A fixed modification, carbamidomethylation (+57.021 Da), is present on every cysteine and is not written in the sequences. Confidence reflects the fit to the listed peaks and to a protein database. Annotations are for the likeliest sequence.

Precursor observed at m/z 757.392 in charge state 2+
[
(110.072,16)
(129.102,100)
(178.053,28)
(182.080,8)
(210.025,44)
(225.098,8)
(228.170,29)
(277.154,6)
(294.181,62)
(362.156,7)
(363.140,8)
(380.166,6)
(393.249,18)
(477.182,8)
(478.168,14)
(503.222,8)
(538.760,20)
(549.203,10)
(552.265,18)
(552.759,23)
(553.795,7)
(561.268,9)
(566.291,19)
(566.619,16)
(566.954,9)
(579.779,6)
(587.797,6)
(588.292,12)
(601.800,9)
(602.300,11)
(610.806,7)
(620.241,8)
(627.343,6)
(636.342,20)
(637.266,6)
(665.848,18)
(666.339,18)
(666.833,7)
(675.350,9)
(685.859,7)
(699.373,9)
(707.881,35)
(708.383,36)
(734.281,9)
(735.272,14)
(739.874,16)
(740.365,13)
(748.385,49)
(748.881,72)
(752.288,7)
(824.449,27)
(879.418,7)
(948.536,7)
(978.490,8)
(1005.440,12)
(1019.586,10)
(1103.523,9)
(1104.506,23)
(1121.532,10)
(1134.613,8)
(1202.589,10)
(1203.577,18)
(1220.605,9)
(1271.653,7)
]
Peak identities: Imm-H (110.07), b2-H2O (225.10), int. VK (228.17), y2-NH3 (277.15), y2 (294.18), b3-H2O (362.16), b3-NH3 (363.14), b3 (380.17), y3 (393.25), b4-H2O (477.18), b4-NH3 (478.17), b10-NH3²⁺ (503.22), b5-NH3 (549.20), b11-H2O²⁺ (552.27), b11-NH3²⁺ (552.76), b11²⁺ (561.27), b12-H2O²⁺ (601.80), b12-NH3²⁺ (602.30), b12²⁺ (610.81), b6-NH3 (620.24), y12-H2O²⁺ (627.34), y12²⁺ (636.34), b6 (637.27), b13-H2O²⁺ (665.85), b13-NH3²⁺ (666.34), b7-H2O (734.28), b7-NH3 (735.27), prec-H2O²⁺ (748.39), prec-NH3²⁺ (748.88), b7 (752.29), y9 (948.54), b10-NH3 (1005.44), y10 (1019.59), b11-H2O (1103.52), b11-NH3 (1104.51), b11 (1121.53), y11 (1134.61), b12-H2O (1202.59), b12-NH3 (1203.58), b12 (1220.61), y12 (1271.65)
Best match: QNHDAADKAAVVKF (confidence 99%)
Formula: C66H104N20O21
Theoretical neutral mass: 1512.7685 Da
Matched intensity: 58%
Cleavages seen: 8 of 13
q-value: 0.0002
Observed mass: 1512.769 Da
Order not shown by the fragments: Q1-N2, K8-V11, K13-F14

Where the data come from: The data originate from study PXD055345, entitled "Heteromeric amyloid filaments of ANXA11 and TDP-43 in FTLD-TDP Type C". Sample origin: Homo sapiens. Sample conditions: material: prefrontal cortex, sarkosyl-insoluble filament extract; clinical group: FTLD-TDP type C; extract: sarkosyl-insoluble, chymotrypsin digest; fraction: 2. Proteolytic enzyme: chymotrypsin. The mass spectrometer used was Q Exactive Plus, with HCD as the fragmentation method.